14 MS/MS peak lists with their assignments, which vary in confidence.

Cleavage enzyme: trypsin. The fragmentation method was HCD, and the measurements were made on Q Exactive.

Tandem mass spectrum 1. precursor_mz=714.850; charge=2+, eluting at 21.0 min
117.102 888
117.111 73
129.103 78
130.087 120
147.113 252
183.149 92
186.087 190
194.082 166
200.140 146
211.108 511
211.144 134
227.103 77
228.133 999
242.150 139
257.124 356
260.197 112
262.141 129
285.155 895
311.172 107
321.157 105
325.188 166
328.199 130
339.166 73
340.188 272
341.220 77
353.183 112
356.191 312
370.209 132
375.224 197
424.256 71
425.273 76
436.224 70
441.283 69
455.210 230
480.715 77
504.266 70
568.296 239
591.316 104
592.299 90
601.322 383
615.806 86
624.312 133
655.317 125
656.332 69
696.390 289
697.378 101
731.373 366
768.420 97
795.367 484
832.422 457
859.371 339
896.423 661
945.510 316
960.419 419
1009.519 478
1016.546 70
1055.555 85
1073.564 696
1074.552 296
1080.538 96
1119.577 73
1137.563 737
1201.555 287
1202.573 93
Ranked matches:
- VQGALTGM[+15.9949]MM[+31.9898]TLK: 50%
- VQGALTGM[+15.9949]M[+31.9898]MTLK: 35%
Positional isomers that this scan does not fully resolve.
Measured neutral mass: 1427.685 Da
Annotated peaks, taking the likeliest candidate:
129.103,y1-18
130.087,y1-17
147.113,y1
200.140,a2
211.108,b2-17
228.133,b2
242.150,internal GAL
257.124,internal QGA
260.197,y2
285.155,b3
328.199,a4
339.166,b4-17
356.191,b4
370.209,internal QGAL
480.715,y8^2
655.317,y5
795.367,y7-64
859.371,y7
896.423,y8-64
960.419,y8
1080.538,y10-64
1137.563,y11-64
1201.555,y11

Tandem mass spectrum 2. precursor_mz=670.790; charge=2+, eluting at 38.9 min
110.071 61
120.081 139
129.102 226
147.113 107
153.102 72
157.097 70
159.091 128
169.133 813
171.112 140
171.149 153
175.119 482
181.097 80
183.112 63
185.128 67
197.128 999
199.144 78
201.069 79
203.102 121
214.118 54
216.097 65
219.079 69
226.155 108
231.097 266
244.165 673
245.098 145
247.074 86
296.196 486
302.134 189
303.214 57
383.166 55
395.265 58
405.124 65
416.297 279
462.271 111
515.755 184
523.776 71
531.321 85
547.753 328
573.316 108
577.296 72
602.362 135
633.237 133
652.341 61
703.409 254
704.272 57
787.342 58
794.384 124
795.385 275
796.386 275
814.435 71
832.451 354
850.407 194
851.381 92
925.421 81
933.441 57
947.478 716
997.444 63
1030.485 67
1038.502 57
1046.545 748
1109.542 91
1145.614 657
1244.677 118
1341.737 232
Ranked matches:
- MDPM[+15.9949]C[+57.0215]LDAFPK: 90%
Molecular formula: C57H89N13O18S3; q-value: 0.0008; Protein match: Glutathione S-transferase class-mu 26 kDa isozyme (P08515); Position in protein: 165-175; Measured neutral mass: 1339.565 Da
Annotated peaks:
120.081,F immonium
129.102,y1-18
147.113,y1
219.079,a2
226.155,y2-18
244.165,y2
247.074,b2
462.271,y4
515.755,y9-64^2
547.753,y9^2
577.296,y5
850.407,y7
997.444,y8

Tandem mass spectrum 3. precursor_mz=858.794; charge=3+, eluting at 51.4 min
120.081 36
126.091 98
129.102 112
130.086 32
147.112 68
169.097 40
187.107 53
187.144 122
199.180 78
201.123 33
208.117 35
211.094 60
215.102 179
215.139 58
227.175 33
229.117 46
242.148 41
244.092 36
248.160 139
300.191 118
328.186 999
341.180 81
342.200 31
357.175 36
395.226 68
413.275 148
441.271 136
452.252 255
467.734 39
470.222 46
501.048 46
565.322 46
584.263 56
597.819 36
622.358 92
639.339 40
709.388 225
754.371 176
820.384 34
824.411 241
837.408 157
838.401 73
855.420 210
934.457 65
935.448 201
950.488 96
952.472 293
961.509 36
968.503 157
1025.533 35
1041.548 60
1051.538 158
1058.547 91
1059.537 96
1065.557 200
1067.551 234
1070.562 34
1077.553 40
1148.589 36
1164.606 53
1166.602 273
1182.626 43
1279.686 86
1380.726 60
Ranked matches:
- VDIIPDK[+42.0106]ENKTLTIQDSGIGFTK: 45%
- VDIIPDKENK[+42.0106]TLTIQDSGIGFTK: 40%
Positional isomers that this scan does not fully resolve.
Measured neutral mass: 2573.360 Da
Annotated peaks, taking the likeliest candidate:
120.081,F immonium
126.091,K(ac)-17 immonium
129.102,y1-18
130.086,y1-17
147.112,y1
187.107,a2
187.144,internal TL-28
199.180,internal II-28
201.123,internal DI-28
215.102,b2
215.139,internal TL
227.175,internal II
229.117,internal DI
242.148,internal IQ
244.092,internal EN
248.160,y2
300.191,a3
328.186,b3
342.200,internal DII
357.175,internal IQD
395.226,y3
413.275,a4
441.271,b4
452.252,y4
467.734,y9-18^2
597.819,b10^2
622.358,y6
639.339,b11-18^2
709.388,y7
754.371,internal PDK[+42.0106]ENK
824.411,y8
934.457,y9-18
935.448,y9-17
952.472,y9
961.509,y17^2
968.503,b17-17^2
1058.547,y19-18^2
1065.557,y10
1067.551,y19^2
1148.589,y11-18
1166.602,y11
1279.686,y12
1380.726,y13

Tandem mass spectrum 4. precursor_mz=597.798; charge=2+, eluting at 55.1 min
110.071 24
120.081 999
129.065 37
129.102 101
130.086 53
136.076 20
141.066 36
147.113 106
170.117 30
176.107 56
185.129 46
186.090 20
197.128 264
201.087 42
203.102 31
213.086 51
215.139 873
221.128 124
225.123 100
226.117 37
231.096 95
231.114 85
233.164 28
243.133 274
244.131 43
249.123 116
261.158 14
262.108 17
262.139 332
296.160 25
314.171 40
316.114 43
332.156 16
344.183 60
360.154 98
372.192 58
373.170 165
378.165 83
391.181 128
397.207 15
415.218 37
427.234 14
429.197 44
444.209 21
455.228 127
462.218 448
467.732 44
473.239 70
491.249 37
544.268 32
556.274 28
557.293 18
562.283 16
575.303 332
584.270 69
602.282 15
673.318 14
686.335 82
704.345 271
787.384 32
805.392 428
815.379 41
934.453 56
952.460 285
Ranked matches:
- ELFTEIAEDK: 99%
Molecular formula: C53H83N11O20; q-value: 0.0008; Measured neutral mass: 1193.581 Da
Annotated peaks:
120.081,F immonium
129.102,y1-18
130.086,y1-17
147.113,y1
185.129,internal IA
201.087,internal AE
203.102,internal TE-28
213.086,internal TE-18
215.139,a2
221.128,internal FT-28
225.123,b2-18
231.096,internal TE
231.114,internal FT-18
233.164,internal LF-28
243.133,b2
244.131,y2-18
249.123,internal FT
261.158,internal LF
262.139,y2
296.160,internal EIA-18
314.171,internal EIA
316.114,internal AED
344.183,internal TEI
360.154,internal FTE-18
372.192,b3-18
373.170,y3-18
378.165,internal FTE
391.181,y3
415.218,internal TEIA
429.197,internal IAED
444.209,y4-18
462.218,y4
467.732,y8-18^2
473.239,b4-18
491.249,b4
557.293,y5-18
575.303,y5
602.282,b5-18
686.335,y6-18
704.345,y6
787.384,y7-18
805.392,y7
934.453,y8-18
952.460,y8

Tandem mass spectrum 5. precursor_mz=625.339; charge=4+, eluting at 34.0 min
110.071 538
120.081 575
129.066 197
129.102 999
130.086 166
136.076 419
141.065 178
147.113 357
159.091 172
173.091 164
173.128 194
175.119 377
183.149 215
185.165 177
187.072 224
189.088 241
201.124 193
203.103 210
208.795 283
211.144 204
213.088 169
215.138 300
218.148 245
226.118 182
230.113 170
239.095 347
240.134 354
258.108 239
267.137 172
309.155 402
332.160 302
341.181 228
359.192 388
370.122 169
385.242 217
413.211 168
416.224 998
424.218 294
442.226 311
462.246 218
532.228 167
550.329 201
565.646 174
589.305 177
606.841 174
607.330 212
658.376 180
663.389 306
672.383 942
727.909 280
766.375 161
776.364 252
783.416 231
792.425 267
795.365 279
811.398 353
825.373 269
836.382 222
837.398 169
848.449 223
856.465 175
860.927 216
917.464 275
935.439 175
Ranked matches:
- VKETSIEQEELNKQK[+42.0106]PIWTR: 20%
- VKETSIEQEELNK[+42.0106]QKPIWTR: 15%
Positional isomers that this scan does not fully resolve.
Measured neutral mass: 2497.327 Da
Annotated peaks, taking the likeliest candidate:
159.091,W immonium
175.119,y1
211.144,b2-17
462.246,y3
606.841,y9^2
658.376,b6
663.389,y10^2
672.383,y5
727.909,y11^2
792.425,y12^2
856.465,y13^2

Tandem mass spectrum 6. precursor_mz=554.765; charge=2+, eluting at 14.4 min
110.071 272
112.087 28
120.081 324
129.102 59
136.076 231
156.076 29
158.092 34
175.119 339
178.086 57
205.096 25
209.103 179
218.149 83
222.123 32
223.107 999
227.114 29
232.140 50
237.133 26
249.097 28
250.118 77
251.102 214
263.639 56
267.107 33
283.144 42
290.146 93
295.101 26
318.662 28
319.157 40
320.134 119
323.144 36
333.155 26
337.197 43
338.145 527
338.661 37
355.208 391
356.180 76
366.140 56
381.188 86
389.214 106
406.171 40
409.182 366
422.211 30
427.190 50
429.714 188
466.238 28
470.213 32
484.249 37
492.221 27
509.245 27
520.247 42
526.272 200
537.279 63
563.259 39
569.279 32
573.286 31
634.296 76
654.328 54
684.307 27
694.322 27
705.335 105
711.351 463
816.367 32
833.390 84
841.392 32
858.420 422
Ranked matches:
- SYFGQHVDR: 99%
Molecular formula: C49H69N15O15; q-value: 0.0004; Measured neutral mass: 1107.515 Da
Annotated peaks:
110.071,H immonium
112.087,R-17 immonium
120.081,F immonium
136.076,Y immonium
158.092,y1-17
175.119,y1
205.096,internal FG
223.107,a2
237.133,internal HV
251.102,b2
263.639,y4^2
290.146,y2
318.662,y5-18^2
319.157,y5-17^2
323.144,internal GQH
333.155,internal FGQ
356.180,y6^2
389.214,y3
422.211,internal GQHV
429.714,y7^2
470.213,internal FGQH
509.245,y4-17
526.272,y4
654.328,y5
694.322,y6-17
711.351,y6
841.392,y7-17
858.420,y7

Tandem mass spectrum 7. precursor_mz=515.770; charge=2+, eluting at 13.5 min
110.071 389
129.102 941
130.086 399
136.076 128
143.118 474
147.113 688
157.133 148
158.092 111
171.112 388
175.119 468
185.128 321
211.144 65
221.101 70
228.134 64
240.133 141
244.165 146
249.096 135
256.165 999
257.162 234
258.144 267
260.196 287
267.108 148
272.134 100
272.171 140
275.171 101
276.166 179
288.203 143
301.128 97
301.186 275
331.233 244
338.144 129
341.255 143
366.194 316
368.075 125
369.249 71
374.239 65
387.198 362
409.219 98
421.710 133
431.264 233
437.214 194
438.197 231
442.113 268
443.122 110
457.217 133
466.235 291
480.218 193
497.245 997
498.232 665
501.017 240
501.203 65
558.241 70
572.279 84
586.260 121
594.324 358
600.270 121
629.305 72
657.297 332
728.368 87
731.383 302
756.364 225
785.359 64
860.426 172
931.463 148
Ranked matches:
- VAEHYGVQK: 99%
Molecular formula: C46H71N13O14; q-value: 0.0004; Measured neutral mass: 1029.525 Da
Annotated peaks:
110.071,H immonium
129.102,y1-18
130.086,y1-17
136.076,Y immonium
143.118,a2
147.113,y1
171.112,b2
257.162,y2-18
258.144,y2-17
275.171,y2
338.144,internal AEH
366.194,y6^2
374.239,y3
409.219,a4
421.710,y7-18^2
431.264,y4
437.214,b4
457.217,internal HYGV
466.235,y8^2
594.324,y5
629.305,a6
657.297,b6
728.368,a7
731.383,y6
756.364,b7
860.426,y7
931.463,y8

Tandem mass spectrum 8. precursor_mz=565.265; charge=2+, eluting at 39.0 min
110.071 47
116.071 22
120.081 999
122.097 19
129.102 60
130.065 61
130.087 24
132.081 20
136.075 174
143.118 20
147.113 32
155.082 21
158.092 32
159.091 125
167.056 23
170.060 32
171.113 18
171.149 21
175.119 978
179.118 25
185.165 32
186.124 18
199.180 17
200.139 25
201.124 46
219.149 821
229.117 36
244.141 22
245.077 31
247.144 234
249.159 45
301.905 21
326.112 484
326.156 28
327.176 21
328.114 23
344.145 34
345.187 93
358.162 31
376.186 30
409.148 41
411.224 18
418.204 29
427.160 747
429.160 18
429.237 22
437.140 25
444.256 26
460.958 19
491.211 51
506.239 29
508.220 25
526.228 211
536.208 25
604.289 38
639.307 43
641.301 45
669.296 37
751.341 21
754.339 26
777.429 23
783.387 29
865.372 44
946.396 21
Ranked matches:
- FVEDLVTC[+47.9847]R: 90%
Molecular formula: C47H76N12O18S; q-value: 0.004; Measured neutral mass: 1128.515 Da
Annotated peaks:
120.081,F immonium
158.092,y1-17
175.119,y1
201.124,internal VT
219.149,a2
229.117,internal VE
245.077,internal ED
247.144,b2
326.112,y2
344.145,internal VED
358.162,internal EDL
376.186,b3
409.148,y3-18
427.160,y3
491.211,b4
508.220,y4-18
526.228,y4
639.307,y5
754.339,y6
865.372,y7-18

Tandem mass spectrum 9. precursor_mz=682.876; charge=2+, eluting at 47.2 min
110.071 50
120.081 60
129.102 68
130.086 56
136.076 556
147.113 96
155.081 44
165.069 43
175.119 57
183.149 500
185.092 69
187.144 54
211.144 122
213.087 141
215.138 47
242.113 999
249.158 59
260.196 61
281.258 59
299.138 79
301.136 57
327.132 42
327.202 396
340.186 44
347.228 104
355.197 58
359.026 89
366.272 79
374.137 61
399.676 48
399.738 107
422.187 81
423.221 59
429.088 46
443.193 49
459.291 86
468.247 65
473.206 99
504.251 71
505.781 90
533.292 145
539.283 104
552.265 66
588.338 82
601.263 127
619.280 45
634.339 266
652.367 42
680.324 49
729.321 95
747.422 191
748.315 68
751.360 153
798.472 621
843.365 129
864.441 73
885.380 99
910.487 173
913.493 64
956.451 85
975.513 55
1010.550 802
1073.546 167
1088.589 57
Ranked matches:
- SGPLPDPIEQAIK: 99%
Molecular formula: C61H101N15O20; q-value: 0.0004; Measured neutral mass: 1363.737 Da
Annotated peaks:
129.102,y1-18
130.086,y1-17
147.113,y1
242.113,b3
260.196,y2
327.202,a4
340.186,internal PIE
355.197,b4
399.738,y7^2
423.221,internal PLPD
459.291,y4
468.247,internal PIEQ
505.781,y9^2
539.283,internal PIEQA
552.265,internal PDPIE
588.338,y5
652.367,internal PIEQAI
680.324,internal PDPIEQ
798.472,y7
913.493,y8
1010.550,y9

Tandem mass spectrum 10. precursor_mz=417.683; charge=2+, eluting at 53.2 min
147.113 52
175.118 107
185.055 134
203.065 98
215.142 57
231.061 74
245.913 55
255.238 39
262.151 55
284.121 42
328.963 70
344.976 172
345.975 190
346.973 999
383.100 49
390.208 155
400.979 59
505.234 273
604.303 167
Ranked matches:
- DDVDQSR: 99%
Molecular formula: C31H51N11O16; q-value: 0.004; Measured neutral mass: 833.351 Da
Annotated peaks:
175.118,y1
203.065,a2
231.061,b2
262.151,y2
390.208,y3
505.234,y4
604.303,y5

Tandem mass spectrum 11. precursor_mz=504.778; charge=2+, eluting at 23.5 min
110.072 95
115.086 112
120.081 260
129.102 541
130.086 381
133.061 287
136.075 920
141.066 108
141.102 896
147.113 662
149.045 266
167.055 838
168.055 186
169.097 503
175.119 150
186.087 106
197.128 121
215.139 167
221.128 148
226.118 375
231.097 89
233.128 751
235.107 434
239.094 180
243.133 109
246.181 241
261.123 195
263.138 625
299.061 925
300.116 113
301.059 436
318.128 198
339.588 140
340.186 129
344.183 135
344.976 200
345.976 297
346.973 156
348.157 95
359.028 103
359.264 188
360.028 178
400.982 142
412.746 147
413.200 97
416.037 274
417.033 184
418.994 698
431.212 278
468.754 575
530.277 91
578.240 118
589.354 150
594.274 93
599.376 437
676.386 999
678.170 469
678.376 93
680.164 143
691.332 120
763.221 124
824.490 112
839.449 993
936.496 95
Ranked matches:
- APYSTELVK selected as M+1: 99%
Molecular formula: C46H74N10O15; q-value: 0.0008; Measured neutral mass: 1007.541 Da (M+1 peak)
Annotated peaks:
129.102,y1-18
130.086,y1-17
136.075,Y immonium
141.102,a2
147.113,y1
169.097,b2
246.181,y2
300.116,internal STE-18
318.128,internal STE
344.183,internal TEL
348.157,internal PYS
359.264,y3
431.212,internal STEL
468.754,y8^2
578.240,internal PYSTE
589.354,y5
676.386,y6
691.332,internal PYSTEL
839.449,y7
936.496,y8

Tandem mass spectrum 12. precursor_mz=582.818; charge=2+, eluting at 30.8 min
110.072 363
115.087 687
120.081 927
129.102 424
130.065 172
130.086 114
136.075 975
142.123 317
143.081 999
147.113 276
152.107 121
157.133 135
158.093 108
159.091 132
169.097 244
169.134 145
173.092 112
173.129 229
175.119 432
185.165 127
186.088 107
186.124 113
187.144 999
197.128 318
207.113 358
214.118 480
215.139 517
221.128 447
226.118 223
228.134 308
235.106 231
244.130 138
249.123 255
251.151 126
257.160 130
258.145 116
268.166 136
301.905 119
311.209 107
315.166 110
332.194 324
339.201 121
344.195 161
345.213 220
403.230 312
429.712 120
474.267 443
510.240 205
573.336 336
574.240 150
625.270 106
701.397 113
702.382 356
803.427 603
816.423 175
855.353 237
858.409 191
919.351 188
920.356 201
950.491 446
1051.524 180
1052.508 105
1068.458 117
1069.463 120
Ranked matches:
- ITFTEVAAGQK: 65%
- LTFTEVAAGQK: 30%
I/L variants: identical fragment masses.
Measured neutral mass: 1163.621 Da
Annotated peaks, taking the likeliest candidate:
120.081,F immonium
129.102,y1-18
130.086,y1-17
147.113,y1
187.144,a2
197.128,b2-18
215.139,b2
257.160,y2-18
258.145,y2-17
315.166,y3-17
332.194,y3
344.195,b3-18
403.230,y4
474.267,y5
573.336,y6
702.382,y7
803.427,y8
950.491,y9

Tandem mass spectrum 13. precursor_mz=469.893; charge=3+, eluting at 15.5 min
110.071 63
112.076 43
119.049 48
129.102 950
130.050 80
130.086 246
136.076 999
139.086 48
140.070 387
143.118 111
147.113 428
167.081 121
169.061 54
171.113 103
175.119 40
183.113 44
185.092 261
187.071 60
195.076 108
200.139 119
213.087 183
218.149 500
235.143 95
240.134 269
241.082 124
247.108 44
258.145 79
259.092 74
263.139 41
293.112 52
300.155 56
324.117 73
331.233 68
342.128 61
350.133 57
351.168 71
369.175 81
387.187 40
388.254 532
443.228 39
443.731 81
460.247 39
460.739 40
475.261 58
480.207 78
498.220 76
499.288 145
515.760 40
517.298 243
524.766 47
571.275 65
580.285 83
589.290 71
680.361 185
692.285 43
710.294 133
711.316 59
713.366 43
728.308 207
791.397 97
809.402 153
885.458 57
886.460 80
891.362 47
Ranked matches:
- ETEE[-18.0106]KEYEGLAK: 40%
- ETE[-18.0106]EKEYEGLAK: 20%
- ET[-18.0106]EEKEYEGLAK: 20%
- E[-18.0106]TEEKEYEGLAK: 10%
Positional isomers that this scan does not fully resolve.
Measured neutral mass: 1406.657 Da
Annotated peaks, taking the likeliest candidate:
129.102,y1-18
130.086,y1-17
136.076,Y immonium
143.118,internal GL-28
147.113,y1
169.061,internal EG-18
171.113,internal GL
187.071,internal EG
200.139,y2-18
213.087,b2-18
218.149,y2
240.134,internal E[-18.0106]K
241.082,internal EE[-18.0106]
258.145,internal KE
293.112,internal EY
300.155,internal EGL
331.233,y3
342.128,b3-18
350.133,internal YEG
351.168,internal EE[-18.0106]K-18
369.175,internal EE[-18.0106]K
388.254,y4
460.247,y8-18^2
460.739,y8-17^2
498.220,internal EE[-18.0106]KE
499.288,y5-18
515.760,y9-18^2
517.298,y5
524.766,y9^2
580.285,y10-18^2
589.290,y10^2
680.361,y6
710.294,b6-18
728.308,b6
791.397,y7-18
809.402,y7

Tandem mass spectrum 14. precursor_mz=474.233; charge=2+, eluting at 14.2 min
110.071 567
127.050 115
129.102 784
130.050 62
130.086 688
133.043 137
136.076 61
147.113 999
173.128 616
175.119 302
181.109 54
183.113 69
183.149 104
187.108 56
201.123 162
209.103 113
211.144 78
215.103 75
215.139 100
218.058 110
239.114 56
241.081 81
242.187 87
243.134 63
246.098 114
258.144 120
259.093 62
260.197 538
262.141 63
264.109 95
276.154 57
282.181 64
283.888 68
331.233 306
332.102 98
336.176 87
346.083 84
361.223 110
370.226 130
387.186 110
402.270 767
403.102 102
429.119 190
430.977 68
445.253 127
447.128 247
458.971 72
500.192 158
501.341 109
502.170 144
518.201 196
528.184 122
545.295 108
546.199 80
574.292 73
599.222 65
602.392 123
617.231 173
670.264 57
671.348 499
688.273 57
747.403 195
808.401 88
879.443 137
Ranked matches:
- GC[+47.9847]HTVAALK: 90%
Molecular formula: C38H66N12O14S; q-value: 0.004; Measured neutral mass: 946.451 Da
Annotated peaks:
110.071,H immonium
129.102,y1-18
130.086,y1-17
147.113,y1
173.128,internal TV-28
183.113,internal TV-18
201.123,internal TV
239.114,internal HT
242.187,y2-18
260.197,y2
331.233,y3
346.083,b3
361.223,y7-18^2
370.226,y7^2
402.270,y4
429.119,b4-18
447.128,b4
501.341,y5
518.201,a5
528.184,b5-18
546.199,b5
599.222,b6-18
602.392,y6
617.231,b6
670.264,b7-18
688.273,b7